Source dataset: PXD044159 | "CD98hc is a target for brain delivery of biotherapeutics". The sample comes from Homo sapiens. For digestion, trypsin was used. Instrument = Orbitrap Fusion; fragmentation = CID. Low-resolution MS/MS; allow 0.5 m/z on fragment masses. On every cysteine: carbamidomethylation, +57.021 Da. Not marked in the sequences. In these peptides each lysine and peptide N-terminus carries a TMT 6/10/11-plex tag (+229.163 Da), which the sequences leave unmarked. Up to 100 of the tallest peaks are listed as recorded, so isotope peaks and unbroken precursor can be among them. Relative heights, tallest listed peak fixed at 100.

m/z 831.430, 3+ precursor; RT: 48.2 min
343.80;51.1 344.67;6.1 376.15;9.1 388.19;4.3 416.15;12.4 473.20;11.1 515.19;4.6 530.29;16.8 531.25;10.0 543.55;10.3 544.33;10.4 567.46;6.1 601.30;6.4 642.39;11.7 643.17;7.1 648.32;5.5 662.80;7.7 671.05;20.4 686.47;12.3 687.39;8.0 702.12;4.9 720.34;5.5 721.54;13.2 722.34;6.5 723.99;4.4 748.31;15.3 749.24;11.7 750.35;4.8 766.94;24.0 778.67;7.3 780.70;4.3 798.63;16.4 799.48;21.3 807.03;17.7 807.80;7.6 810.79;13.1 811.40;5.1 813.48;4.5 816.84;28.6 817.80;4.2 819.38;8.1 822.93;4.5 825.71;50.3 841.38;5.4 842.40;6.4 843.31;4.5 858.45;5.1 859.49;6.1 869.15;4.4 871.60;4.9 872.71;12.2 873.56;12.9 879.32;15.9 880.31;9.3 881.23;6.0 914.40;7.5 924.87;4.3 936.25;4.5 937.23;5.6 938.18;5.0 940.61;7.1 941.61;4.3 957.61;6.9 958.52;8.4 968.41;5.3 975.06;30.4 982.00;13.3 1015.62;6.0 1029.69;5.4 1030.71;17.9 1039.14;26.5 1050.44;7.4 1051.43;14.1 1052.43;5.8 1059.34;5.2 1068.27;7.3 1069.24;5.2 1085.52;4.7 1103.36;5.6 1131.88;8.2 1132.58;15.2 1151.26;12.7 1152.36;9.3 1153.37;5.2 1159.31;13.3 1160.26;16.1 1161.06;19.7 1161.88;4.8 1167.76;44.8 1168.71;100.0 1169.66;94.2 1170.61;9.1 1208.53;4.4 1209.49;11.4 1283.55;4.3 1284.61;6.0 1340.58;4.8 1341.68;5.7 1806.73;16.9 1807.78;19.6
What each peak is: 376.15: y1 +K; 473.20: y2 +P; 530.29: y3 +G; 686.47: y4 +R; 343.80: y4^2; 858.45: y6 +GD; 957.61: y7 +V; 1085.52: y9 +GA; 1283.55: y11 +PT; 642.39: y11^2; 1340.58: y12 +G; 671.05: y12^2; 721.54: y13^2 +T; 872.71: y16^2 +MGN[Deamidated]; 975.06: y18^2 +GF; 1039.14: y19^2 +Q; 416.15: b2 +GE; 544.33: b3 +Q; 601.30: b4 +G; 748.31: b5 +F; 879.32: b6 +M; 936.25: b7 +G; 1051.43: b8 +N[Deamidated]; 1209.49: b10 +TG; 1806.73: b17; 982.00: b18^2 +R; 841.38: y6-NH3; 388.19: a2; 720.34: a5; 825.71: parent-H2O^3; 880.31: b6+i; 1052.43: b8+i; 1807.78: b17+i
ID: GEQGFMGN[Deamidated]TGPTGAVGDRGPK (80%); alternatively GEQGFMGNTGPTGAVGDRGPK selected as M+1 (10%)
Protein: Collagen alpha-2(IV) chain (COL4A2, P08572)
Measured neutral mass: 2491.268 Da